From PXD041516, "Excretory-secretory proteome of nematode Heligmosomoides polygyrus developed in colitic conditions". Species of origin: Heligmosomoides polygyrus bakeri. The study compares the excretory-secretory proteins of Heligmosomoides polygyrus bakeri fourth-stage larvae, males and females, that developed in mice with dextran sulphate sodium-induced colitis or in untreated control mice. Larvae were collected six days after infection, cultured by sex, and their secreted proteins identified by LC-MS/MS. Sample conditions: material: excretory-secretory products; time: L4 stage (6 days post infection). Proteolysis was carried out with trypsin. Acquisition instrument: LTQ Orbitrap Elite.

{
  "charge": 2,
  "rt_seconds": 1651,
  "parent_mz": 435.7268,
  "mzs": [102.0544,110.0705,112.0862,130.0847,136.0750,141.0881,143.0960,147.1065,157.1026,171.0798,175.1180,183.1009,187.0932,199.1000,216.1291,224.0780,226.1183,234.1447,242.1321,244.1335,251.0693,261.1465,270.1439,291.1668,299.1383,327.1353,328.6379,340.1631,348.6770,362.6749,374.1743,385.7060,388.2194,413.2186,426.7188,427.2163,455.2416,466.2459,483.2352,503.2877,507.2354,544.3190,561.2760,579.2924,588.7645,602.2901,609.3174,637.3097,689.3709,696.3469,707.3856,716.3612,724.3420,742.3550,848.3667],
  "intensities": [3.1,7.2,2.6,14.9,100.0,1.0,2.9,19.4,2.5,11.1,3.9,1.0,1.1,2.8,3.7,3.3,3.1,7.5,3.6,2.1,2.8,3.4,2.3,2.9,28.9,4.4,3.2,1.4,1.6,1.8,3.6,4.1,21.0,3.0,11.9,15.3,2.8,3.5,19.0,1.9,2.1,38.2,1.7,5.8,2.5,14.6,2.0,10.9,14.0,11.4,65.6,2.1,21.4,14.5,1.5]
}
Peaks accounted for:
mz,ion
234.1447,y(2) +SK
291.1668,y(3) +G
388.2194,y(4) +P
544.3190,y(5) +R
707.3856,y(6) +Y
327.1353,b(2) +YY
483.2352,b(3) +R
637.3097,b(5) +PG
724.3420,b(6) +S
362.6749,b(6)²⁺
130.0847,y(1)-NH3
689.3709,y(6)-H2O
299.1383,a(2)
455.2416,a(3)
609.3174,a(5)
696.3469,a(6)
426.7188,p-H2O²⁺
427.2163,p-NH3²⁺
112.0862,imm. R-NH3
136.0750,imm. Y
Proposed peptide: YYRPGSK
Confidence: very strong, 99%
Also possible: none
Elemental formula: C40H59N11O11; Calculated monoisotopic mass: 869.4396 Da; Precursor error: -0.6 ppm; Share of listed intensity explained: 73%; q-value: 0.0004; Source protein: Transforming growth factor beta mimic 6 (A0A2P1IQ80); Order taken from the database: none